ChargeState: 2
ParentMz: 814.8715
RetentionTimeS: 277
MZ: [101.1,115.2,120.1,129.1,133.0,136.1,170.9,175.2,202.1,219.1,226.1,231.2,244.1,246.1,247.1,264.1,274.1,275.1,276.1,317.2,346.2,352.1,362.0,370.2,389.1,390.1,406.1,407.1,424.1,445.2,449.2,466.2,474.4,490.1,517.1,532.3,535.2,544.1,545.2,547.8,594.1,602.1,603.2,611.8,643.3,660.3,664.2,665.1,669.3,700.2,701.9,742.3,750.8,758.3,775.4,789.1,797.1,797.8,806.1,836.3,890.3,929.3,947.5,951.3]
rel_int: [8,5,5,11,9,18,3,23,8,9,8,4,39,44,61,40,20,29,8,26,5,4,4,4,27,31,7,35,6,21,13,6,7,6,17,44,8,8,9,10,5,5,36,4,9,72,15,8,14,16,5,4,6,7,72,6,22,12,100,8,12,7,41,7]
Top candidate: QYDQFGDDKSQAAR, probability 0.99
Chemical formula: C68H101N21O26
Theoretical neutral mass: 1627.7227 Da
Precursor error: +3.5 ppm
Bond coverage: 13 of 13
Stretches of unproven order: none
Explained peaks:
806.1 → p-H2O++
660.3 → y6
775.4 → y7
246.1 → y2
532.3 → y5
947.5 → y9
264.1 → a2
407.1 → b3
390.1 → b3-NH3
275.1 → b2-NH3
389.1 → b3-H2O
317.2 → y3
175.2 → y1
445.2 → y4
274.1 → b2-H2O
136.1 → imm Y
517.1 → b4-H2O
664.2 → b5-H2O
669.3 → y12++
890.3 → y8
547.8 → y10++
643.3 → y6-NH3
665.1 → b5-H2O 13C
535.2 → b4
101.1 → a1
836.3 → b7-H2O
951.3 → b8-H2O
758.3 → y7-NH3
474.4 → y9++
929.3 → y9-H2O
750.8 → y13++
120.1 → imm F
611.8 → y11++

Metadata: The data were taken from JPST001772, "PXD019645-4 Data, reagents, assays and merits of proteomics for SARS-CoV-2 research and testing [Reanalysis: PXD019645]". The sample was digested using trypsin. For these measurements the instrument was Orbitrap Fusion Lumos. Fragment masses are of low resolution, good to about 0.5 m/z.